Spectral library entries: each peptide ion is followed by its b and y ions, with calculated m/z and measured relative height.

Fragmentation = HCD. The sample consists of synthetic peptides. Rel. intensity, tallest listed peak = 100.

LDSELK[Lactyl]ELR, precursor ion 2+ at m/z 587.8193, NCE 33
175.119 36 y1
229.118 41 b2
288.203 23 y2
316.150 9 b3
365.727 7 y5(2+)
417.246 29 y3
430.248 5 y6(2+)
445.193 6 b4
531.277 4 y8(2+)
617.362 61 y4
730.446 58 y5
859.488 25 y6
946.520 100 y7
1061.547 74 y8

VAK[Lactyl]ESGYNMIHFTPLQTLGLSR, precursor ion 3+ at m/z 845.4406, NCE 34
171.113 30 b2
175.119 35 y1
262.151 7 y2
371.229 54 b3
432.257 9 y4
500.271 5 b4
545.341 8 y5
646.388 11 y6
685.383 16 y12(2+)
741.925 4 y13(2+)
774.447 13 y7
974.509 23 y17(2+)
984.584 100 y9
1018.025 38 y18(2+)
1082.546 24 y19(2+)
1085.631 63 y10
1182.604 10 y20(2+)
1218.123 8 y21(2+)
1232.700 78 y11
1369.759 79 y12
1482.843 13 y13
1613.883 6 y14

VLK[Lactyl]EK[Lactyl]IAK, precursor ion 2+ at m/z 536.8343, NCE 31
147.113 40 y1
213.160 27 b2
218.150 20 y2
331.234 7 y3
371.721 1 b5(2+)
413.276 10 b3
430.758 12 y6(2+)
487.300 40 y7(2+)
531.350 15 y4
542.318 2 b4
660.393 36 y5
742.435 1 b5
860.509 100 y6
926.556 1 b7
973.593 21 y7